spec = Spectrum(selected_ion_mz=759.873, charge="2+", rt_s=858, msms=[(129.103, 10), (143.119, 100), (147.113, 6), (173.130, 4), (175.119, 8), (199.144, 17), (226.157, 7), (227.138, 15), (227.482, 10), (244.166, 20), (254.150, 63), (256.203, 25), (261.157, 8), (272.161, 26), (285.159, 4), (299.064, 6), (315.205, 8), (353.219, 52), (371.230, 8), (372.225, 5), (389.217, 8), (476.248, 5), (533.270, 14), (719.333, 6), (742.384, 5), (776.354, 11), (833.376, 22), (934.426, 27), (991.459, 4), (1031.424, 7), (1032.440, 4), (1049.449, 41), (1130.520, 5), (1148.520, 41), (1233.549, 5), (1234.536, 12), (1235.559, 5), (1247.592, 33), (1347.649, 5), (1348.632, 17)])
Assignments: {"y(1)": 147.113, "y(2)": 261.157, "y(4)": 389.217, "y(5)": 476.248, "y(6)": 533.270, "y(8)": 719.333, "y(9)": 776.354, "y(10)": 833.376, "y(11)": 934.426, "y(12)": 1049.449, "y(13)": 1148.520, "y(14)": 1247.592, "y(15)": 1348.632, "b(2)": 272.161, "b(3)": 371.230, "y(1)-H2O": 129.103, "b(2)-H2O": 254.150, "b(3)-H2O": 353.219, "a(1)": 143.119, "a(2)": 244.166, "int VV": 199.144}
Call: [+57.0215]-ITVVDTGGGEGSGANK
Assignment confidence: 80%
Neutral mass: 1517.731 Da

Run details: Digested with trypsin. The instrument in this experiment was Q Exactive HF; ions were fragmented by HCD.